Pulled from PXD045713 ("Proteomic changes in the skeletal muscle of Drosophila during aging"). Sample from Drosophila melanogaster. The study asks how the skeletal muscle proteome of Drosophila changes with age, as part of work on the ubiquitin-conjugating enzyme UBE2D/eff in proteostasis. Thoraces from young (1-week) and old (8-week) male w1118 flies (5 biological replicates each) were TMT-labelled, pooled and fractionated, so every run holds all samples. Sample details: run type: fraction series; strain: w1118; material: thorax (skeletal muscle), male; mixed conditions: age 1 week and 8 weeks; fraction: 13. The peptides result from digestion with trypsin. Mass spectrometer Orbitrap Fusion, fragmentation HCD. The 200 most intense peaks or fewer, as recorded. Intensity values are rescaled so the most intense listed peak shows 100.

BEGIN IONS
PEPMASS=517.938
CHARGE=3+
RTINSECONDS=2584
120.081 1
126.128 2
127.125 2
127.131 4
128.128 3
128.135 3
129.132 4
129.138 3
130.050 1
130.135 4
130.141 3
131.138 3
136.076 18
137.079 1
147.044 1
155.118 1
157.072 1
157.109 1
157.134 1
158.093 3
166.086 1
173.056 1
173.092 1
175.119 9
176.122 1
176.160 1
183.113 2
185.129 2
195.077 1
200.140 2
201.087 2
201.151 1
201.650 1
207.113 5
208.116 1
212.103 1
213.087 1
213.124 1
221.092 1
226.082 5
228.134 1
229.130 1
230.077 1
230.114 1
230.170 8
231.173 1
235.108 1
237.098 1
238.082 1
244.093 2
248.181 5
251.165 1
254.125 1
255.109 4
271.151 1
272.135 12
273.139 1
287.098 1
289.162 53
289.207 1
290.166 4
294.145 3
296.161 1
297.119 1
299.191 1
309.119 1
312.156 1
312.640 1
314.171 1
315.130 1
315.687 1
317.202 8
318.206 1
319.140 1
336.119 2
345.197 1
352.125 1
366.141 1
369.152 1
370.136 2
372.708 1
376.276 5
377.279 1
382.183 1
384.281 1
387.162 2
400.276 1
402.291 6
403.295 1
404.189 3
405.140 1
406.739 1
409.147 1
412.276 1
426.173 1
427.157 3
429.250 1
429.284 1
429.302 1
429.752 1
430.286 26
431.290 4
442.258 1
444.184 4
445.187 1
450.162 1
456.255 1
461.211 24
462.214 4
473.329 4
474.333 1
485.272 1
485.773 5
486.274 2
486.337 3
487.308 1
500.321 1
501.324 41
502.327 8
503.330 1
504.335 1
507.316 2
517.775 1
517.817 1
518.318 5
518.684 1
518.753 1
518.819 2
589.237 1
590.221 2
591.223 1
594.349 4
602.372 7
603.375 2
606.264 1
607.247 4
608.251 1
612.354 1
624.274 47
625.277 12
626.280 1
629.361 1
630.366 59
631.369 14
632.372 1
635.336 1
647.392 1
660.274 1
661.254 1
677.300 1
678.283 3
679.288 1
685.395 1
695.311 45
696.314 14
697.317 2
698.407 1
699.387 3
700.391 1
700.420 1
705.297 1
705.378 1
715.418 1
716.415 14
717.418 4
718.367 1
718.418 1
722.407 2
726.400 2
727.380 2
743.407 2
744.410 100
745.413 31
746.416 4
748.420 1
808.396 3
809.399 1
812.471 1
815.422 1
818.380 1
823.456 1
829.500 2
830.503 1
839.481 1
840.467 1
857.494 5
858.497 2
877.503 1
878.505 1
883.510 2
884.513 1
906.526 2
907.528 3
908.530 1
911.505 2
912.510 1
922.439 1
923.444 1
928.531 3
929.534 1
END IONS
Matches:
1) [+229.1629]-SIAENIAYGDNR | 99%
Monoisotopic mass: 1550.7892 Da | Backbone bonds with an ion: 11 of 11 | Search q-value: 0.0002 | Neutral mass: 1550.792 Da
Ions assigned: 126.128 -> reporter; 127.125 -> reporter; 127.131 -> reporter; 128.128 -> reporter; 128.135 -> reporter; 129.132 -> reporter; 129.138 -> reporter; 130.135 -> reporter; 130.141 -> reporter; 131.138 -> reporter; 136.076 -> imm. Y; 137.079 -> imm. Y 13C; 157.109 -> y(1)-18; 157.134 -> int(IA-28); 158.093 -> y(1)-17; 173.056 -> int(GD); 173.092 -> int(AE-28); 175.119 -> y(1); 176.122 -> y(1) 13C; 185.129 -> int(IA); 200.140 -> int(NI-28); 201.087 -> int(AE); 207.113 -> int(AY-28); 208.116 -> int(AY-28) 13C; 221.092 -> int(YG); 226.082 -> int(EN-18); 228.134 -> int(NI); 230.077 -> int(DN); 230.170 -> intact tag; 231.173 -> intact tag 13C; 235.108 -> int(AY); 244.093 -> int(EN); 271.151 -> y(2)-18; 272.135 -> y(2)-17; 273.139 -> y(2)-17 13C; 287.098 -> int(GDN); 289.162 -> y(2); 289.207 -> a(1); 290.166 -> y(2) 13C; 296.161 -> int(IAE-18); 297.119 -> int(AEN-18); 312.640 -> y(5)^2+; 314.171 -> int(IAE); 315.130 -> int(AEN); 317.202 -> b(1); 318.206 -> b(1) 13C; 336.119 -> int(YGD); 387.162 -> y(3)-17; 402.291 -> a(2); 403.295 -> a(2) 13C; 404.189 -> y(3); 412.276 -> b(2)-18; 430.286 -> b(2); 431.290 -> b(2) 13C; 444.184 -> y(4)-17; 445.187 -> y(4)-17 13C; 450.162 -> int(YGDN); 461.211 -> y(4); 462.214 -> y(4) 13C; 473.329 -> a(3); 474.333 -> a(3) 13C; 501.324 -> b(3); 502.327 -> b(3) 13C; 503.330 -> b(3) 13C2; 504.335 -> b(3) 13C3; 602.372 -> a(4); 603.375 -> a(4) 13C; 606.264 -> y(5)-18; 607.247 -> y(5)-17; 608.251 -> y(5)-17 13C; 612.354 -> b(4)-18; 624.274 -> y(5); 625.277 -> y(5) 13C; 626.280 -> y(5) 13C2; 630.366 -> b(4); 631.369 -> b(4) 13C; 632.372 -> b(4) 13C2; 677.300 -> y(6)-18; 678.283 -> y(6)-17; 679.288 -> y(6)-17 13C; 695.311 -> y(6); 696.314 -> y(6) 13C; 697.317 -> y(6) 13C2; 716.415 -> a(5); 717.418 -> a(5) 13C; 718.418 -> a(5) 13C2; 726.400 -> b(5)-18; 727.380 -> b(5)-17; 744.410 -> b(5); 745.413 -> b(5) 13C; 746.416 -> b(5) 13C2; 808.396 -> y(7); 809.399 -> y(7) 13C; 829.500 -> a(6); 830.503 -> a(6) 13C; 839.481 -> b(6)-18; 840.467 -> b(6)-17; 857.494 -> b(6); 858.497 -> b(6) 13C; 911.505 -> b(7)-17; 912.510 -> b(7)-17 13C; 922.439 -> y(8); 923.444 -> y(8) 13C; 928.531 -> b(7); 929.534 -> b(7) 13C